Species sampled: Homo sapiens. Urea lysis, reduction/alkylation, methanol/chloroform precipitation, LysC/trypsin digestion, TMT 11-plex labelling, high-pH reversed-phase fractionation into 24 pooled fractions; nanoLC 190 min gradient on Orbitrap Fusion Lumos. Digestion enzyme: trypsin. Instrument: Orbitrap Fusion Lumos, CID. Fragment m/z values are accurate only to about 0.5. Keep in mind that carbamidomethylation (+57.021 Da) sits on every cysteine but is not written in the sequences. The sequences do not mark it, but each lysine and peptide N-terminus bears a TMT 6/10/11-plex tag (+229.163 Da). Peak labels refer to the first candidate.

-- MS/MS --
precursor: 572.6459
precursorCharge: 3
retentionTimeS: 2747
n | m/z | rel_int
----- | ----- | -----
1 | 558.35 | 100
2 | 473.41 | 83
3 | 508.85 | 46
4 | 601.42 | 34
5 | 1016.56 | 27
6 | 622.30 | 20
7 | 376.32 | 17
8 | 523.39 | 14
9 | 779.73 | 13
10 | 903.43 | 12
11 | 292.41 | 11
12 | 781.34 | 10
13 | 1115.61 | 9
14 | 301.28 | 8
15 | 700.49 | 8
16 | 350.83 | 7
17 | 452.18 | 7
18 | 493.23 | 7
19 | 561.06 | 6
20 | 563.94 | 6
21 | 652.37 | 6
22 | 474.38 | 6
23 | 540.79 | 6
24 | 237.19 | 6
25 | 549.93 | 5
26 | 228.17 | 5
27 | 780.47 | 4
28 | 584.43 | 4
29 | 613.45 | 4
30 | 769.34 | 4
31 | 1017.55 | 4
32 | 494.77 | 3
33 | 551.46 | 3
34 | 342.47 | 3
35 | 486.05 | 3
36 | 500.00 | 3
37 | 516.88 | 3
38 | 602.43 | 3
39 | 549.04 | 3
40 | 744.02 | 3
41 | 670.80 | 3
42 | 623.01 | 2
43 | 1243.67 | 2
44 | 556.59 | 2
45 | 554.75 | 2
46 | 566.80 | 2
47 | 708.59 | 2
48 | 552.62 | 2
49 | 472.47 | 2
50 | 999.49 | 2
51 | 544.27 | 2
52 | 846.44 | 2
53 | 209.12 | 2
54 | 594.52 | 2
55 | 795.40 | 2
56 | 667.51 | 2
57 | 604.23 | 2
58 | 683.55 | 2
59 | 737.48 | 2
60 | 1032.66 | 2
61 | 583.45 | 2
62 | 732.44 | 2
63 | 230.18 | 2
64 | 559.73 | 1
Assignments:
y1 +K: 376.32
y2 +P: 473.41
y2^2+: 237.19
y3 +Q: 601.42
y3^2+: 301.28
y4 +V: 700.49
y4^2+: 350.83
b5: 846.44
b6 +G: 903.43
b6^2+: 452.18
b7 +L: 1016.56
b7^2+: 508.85
b8 +V: 1115.61
b8^2+: 558.35
b9 +Q: 1243.67
y3-NH3: 584.43
y3-H2O^2+: 292.41
b9^2+ or y9^2+: 622.30
y3 isotope: 602.43
b7 isotope: 1017.55
First choice: EDEENGLVQPK
Certainty: secure
Mods: only the fixed ones; Formula: C68[13C]8H124N16[15N]2O26; Monoisotopic mass: 1714.9143 Da; Precursor error: +0.9 ppm; Cleavages seen: 6 of 10; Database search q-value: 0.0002; Species: Homo sapiens; Neutral mass: 1714.916 Da